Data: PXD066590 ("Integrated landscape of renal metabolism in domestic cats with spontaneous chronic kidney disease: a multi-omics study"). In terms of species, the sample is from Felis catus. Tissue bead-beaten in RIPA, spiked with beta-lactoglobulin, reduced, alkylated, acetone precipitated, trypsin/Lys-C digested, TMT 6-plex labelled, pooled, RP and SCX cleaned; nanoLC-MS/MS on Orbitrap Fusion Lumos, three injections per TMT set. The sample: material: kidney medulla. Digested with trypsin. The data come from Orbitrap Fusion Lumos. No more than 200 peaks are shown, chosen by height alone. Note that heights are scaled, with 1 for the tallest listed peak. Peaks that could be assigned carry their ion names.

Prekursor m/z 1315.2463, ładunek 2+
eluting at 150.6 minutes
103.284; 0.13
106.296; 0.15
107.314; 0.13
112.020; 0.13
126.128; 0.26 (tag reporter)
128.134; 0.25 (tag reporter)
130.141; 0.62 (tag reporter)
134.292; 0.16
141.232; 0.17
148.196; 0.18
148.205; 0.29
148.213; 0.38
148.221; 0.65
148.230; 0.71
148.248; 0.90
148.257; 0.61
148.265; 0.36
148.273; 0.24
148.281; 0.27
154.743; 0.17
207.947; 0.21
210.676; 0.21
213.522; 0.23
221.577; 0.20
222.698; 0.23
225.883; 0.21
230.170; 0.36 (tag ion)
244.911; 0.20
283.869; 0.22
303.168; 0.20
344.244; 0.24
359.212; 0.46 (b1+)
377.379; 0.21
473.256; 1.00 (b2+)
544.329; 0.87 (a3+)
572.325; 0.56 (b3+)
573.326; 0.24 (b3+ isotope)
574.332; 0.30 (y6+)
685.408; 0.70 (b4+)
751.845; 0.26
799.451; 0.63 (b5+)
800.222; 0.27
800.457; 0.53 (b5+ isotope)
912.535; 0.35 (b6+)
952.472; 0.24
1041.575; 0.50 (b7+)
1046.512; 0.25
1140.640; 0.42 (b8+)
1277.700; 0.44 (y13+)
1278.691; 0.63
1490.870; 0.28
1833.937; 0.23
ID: [TMT6plex]-ENVLNLEVVLPGGELLHTAGLGR
ID confidence: highly likely, 90%
Other contenders: none found
Mods: a TMT 6/10/11-plex tag on the N-terminus
Formula: C114[13C]4H198N31[15N]O35
Calculated mass: 2628.4802 Da
Share of listed intensity explained: 46%
Cleavages seen: 10 of 22
Source protein: D-lactate dehydrogenase (cytochrome) (LDHD, A0ABI7W2B1)
Protein positions: 321-343
Precursor neutral mass: 2628.478 Da
Stretches of unproven order: V9-L10, P11-H17, T18-R23